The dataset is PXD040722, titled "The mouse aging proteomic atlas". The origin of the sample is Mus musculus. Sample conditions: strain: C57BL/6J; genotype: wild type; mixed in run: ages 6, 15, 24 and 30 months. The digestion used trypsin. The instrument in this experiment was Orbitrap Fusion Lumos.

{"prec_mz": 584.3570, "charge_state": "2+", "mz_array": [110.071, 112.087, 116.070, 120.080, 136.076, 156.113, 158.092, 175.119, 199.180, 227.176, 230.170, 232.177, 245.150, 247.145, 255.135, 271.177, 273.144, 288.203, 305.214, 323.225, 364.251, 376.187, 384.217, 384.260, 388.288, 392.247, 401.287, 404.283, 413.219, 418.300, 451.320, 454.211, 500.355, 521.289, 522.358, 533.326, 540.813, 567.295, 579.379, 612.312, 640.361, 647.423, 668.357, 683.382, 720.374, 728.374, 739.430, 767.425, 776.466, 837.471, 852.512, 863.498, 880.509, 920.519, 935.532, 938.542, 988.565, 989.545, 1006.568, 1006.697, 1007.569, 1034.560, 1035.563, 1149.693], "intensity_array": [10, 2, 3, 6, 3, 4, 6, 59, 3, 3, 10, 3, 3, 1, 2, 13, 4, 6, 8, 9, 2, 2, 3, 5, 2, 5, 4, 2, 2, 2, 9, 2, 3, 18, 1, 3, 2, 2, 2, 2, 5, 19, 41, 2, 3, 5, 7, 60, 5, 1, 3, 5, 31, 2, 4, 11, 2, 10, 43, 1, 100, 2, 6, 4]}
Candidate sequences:
1. (+304.21)-SEFVILR (confidence 99%)
Modified residues: a TMTpro tag on the N-terminus
Formula: C48[13C]7H91N11[15N]2O14
Monoisotopic mass: 1166.6984 Da
Matched intensity: 52%
Backbone bonds with an ion: 6 of 6
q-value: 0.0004
Source protein: Tyrosine--tRNA ligase, cytoplasmic (Yars1, Q91WQ3)
Location: 273-279
Protein's organism: Mus musculus
Observed mass: 1166.699 Da
Stretches of unproven order: none
Peaks accounted for:
imm. R-NH3 112.09
imm. F 120.08
y1-NH3 158.09
y1 175.12
internal IL-CO 199.18
internal IL 227.18
internal FV 247.15
y2-NH3 271.18
y2 288.20
intact tag 305.21
a1 364.25
internal EFV 376.19
y3-NH3 384.26
b1 392.25
y3 401.29
y4 500.36
b2 521.29
a3 640.36
y5 647.42
b3 668.36
a4 739.43
b4 767.43
y6 776.47
a5 852.51
b5 880.51